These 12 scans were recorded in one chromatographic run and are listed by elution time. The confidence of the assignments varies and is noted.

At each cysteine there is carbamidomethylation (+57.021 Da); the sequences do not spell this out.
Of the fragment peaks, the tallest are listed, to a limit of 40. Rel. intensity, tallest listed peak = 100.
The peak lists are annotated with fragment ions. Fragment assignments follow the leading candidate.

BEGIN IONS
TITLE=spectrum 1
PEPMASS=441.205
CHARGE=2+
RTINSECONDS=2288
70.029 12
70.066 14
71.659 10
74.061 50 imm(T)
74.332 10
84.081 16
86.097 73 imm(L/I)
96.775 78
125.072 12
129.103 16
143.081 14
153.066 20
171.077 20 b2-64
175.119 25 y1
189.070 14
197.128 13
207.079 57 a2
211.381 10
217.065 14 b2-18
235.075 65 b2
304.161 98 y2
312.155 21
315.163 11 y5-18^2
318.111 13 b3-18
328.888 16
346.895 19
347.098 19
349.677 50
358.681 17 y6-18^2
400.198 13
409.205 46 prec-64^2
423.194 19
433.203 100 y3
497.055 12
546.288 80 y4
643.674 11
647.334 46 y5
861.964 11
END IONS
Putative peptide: M[+15.9949]STIEER
Estimated confidence: high, 99%
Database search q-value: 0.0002

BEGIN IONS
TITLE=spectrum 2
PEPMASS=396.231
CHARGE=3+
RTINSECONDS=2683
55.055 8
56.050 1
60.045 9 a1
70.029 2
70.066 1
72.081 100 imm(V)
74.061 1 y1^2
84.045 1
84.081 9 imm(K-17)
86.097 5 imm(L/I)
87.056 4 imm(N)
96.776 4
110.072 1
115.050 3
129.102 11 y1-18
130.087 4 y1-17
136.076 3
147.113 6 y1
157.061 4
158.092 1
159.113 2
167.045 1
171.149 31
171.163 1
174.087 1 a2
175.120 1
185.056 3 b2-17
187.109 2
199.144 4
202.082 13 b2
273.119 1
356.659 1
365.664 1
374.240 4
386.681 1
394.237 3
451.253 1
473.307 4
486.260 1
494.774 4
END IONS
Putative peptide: SNTLANAVGVLK
Estimated confidence: low, 60%

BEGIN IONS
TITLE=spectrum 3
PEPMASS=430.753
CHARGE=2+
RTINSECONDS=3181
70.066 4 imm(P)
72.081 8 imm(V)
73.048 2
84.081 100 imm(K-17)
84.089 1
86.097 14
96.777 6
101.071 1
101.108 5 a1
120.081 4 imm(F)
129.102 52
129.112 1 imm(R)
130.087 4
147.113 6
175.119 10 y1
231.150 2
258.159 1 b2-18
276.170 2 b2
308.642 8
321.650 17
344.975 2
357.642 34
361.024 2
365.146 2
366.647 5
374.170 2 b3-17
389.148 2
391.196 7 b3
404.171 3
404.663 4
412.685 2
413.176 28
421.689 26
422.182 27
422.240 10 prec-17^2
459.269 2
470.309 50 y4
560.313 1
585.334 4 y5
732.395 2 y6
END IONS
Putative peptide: KFDPVVR
Estimated confidence: high, 98%
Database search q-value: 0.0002

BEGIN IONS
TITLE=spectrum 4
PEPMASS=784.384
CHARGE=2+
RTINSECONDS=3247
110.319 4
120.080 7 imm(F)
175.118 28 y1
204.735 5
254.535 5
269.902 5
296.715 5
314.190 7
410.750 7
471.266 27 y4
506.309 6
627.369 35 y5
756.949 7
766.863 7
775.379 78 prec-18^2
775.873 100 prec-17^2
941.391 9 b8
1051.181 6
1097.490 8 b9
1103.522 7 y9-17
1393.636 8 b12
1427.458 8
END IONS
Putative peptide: QTAFSQYDRPQAR
Estimated confidence: fairly high, 90%
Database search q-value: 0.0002

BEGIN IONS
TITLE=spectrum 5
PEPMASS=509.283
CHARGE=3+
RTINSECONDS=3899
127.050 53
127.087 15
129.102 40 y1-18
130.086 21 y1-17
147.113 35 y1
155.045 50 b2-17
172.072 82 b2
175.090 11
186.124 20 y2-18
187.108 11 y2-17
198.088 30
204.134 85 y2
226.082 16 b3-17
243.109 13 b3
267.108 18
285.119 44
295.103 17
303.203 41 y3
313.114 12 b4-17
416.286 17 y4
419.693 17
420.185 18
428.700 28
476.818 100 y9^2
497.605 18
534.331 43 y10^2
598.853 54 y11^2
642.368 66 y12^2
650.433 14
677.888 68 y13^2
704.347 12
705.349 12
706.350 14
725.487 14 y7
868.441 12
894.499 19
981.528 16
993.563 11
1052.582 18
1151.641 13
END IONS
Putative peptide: GNASEDARPIVLVGK
Estimated confidence: high, 99%
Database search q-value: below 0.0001

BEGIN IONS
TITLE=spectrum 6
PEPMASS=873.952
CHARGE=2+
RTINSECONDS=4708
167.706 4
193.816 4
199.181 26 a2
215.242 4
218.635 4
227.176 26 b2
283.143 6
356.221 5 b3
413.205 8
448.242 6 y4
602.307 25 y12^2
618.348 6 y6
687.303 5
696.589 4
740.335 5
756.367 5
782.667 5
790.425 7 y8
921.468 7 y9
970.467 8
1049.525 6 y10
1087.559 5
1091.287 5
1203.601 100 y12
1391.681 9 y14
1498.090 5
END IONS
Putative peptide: ILESTPGQMTAAVDVSK
Estimated confidence: high, 99%
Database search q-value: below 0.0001

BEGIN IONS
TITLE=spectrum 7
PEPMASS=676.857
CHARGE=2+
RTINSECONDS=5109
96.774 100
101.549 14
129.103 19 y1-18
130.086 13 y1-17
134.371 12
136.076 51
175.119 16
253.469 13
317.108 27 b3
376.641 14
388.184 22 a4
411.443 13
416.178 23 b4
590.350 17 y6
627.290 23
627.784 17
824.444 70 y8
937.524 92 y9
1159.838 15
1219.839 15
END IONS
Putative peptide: SDNVIFSATGITK
Estimated confidence: fairly high, 90%
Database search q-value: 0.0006

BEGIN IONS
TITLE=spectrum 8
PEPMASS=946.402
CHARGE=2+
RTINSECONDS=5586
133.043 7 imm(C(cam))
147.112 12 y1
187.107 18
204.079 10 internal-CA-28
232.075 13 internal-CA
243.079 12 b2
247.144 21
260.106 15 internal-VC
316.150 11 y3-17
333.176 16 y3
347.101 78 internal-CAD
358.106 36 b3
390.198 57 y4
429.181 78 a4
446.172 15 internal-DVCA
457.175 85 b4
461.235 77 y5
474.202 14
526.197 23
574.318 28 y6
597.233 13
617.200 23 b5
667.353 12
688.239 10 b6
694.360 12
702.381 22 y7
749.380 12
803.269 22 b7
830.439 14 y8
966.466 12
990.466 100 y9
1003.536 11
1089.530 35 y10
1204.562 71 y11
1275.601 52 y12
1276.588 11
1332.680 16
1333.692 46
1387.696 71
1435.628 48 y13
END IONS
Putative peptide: [-17.0265]-QMDVCADVCQQIAGGEK
Estimated confidence: high, 99%
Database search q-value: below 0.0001

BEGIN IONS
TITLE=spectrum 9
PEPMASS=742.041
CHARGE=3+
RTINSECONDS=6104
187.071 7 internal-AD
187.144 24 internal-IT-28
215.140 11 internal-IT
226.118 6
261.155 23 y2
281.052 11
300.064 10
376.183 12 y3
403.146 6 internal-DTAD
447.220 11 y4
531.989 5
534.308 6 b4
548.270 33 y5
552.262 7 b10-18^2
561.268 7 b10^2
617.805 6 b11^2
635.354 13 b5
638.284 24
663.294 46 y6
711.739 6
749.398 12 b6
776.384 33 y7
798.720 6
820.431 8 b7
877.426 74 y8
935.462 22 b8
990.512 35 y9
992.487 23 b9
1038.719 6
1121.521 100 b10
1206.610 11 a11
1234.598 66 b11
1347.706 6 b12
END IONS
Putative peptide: RLYTTNADGELITIDTADNK
Estimated confidence: high, 99%
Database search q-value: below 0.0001

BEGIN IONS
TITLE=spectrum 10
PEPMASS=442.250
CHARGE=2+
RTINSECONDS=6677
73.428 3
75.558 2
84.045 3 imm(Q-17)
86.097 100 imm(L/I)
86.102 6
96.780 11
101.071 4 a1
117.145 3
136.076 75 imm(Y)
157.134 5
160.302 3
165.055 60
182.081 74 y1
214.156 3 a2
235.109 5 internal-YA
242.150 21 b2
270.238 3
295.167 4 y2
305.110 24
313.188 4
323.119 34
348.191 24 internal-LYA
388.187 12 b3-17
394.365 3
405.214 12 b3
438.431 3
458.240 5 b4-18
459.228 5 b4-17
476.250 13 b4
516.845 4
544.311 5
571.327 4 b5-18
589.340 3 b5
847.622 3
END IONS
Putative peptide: QLYALLY
Estimated confidence: high, 99%
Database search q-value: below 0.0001

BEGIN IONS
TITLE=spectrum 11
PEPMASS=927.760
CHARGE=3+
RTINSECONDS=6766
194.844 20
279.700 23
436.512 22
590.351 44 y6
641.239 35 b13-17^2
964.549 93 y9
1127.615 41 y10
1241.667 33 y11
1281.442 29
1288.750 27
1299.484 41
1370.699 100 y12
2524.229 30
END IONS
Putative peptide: SDNTSEHNNNGAGIENYNFITTAGLK
Estimated confidence: low, 60%

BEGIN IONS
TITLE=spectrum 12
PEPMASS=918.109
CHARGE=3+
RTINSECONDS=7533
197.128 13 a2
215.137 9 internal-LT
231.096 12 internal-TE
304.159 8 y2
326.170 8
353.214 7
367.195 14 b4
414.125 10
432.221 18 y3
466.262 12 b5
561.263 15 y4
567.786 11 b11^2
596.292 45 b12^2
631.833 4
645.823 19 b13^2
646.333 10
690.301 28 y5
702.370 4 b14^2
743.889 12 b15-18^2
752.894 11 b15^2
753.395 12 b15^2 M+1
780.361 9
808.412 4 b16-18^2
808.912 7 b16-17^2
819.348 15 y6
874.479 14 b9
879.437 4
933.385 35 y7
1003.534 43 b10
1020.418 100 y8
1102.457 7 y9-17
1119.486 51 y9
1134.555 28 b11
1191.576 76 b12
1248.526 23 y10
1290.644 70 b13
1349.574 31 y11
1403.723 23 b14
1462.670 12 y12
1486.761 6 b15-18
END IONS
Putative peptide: [-17.0265]-QLAAVAHSLEMGVLTEVSNEEEQER
Estimated confidence: high, 99%
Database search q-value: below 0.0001

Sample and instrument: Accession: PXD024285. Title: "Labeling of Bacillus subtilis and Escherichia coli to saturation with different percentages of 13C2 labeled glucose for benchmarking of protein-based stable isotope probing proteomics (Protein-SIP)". Species listed for the study: Escherichia coli and Bacillus subtilis subsp. subtilis 6051-HGW. Experimental condition: strain: K12; material: cells; medium: M9 minimal medium with glucose; treatment: glucose-2-13C labeling; dose: 0% 13C2 glucose (natural abundance). The proteins were cleaved with trypsin. The mass spectrometer used was Q Exactive Plus, with HCD as the fragmentation method.